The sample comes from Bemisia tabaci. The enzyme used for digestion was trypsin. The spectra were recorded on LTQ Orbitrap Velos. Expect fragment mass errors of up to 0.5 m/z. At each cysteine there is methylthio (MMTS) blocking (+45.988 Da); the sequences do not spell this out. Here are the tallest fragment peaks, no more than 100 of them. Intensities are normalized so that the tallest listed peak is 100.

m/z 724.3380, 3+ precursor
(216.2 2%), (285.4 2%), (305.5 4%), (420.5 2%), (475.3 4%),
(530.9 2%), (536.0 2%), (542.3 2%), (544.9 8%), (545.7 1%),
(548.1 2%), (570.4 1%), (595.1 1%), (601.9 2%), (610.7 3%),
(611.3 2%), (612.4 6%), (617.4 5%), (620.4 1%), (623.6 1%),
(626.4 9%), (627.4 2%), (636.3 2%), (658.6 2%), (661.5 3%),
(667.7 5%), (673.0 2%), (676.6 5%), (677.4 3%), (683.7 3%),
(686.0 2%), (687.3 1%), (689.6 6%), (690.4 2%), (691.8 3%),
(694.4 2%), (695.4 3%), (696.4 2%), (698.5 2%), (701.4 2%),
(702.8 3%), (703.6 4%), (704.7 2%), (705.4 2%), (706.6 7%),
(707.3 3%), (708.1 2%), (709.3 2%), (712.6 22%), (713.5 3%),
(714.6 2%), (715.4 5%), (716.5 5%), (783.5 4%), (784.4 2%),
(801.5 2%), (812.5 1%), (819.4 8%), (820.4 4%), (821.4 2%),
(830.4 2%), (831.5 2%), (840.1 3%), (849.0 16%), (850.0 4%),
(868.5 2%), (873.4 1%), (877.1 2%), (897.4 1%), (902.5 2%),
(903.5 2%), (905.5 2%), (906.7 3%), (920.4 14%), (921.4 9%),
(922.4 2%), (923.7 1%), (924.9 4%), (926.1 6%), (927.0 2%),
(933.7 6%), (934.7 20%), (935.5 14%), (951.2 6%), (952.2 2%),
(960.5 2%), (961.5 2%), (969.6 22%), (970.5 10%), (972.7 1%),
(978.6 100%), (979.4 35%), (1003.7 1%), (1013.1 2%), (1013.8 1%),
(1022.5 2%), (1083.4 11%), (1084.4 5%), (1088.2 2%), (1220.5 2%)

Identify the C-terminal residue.
Lysine, i.e. K.

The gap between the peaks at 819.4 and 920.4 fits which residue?
Gap 101.0: threonine (T), residue mass 101.0.

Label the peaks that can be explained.
216.2 b2, 475.3 b5, 544.9 b10^2, 548.1 y5, 610.7 y11^2, 626.4 b11^2, 705.4 b13^2, 783.5 y14^2, 819.4 y8, 849.0 y15^2, 920.4 y9, 921.4 y9 M+1, 934.7 y17^2, 969.6 y18-H2O^2, 978.6 y18^2, 1013.1 b19^2, 1083.4 y10, 1084.4 y10 M+1

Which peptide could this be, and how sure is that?
- SKSGDMLTMHYTGTLQDGTK (confident)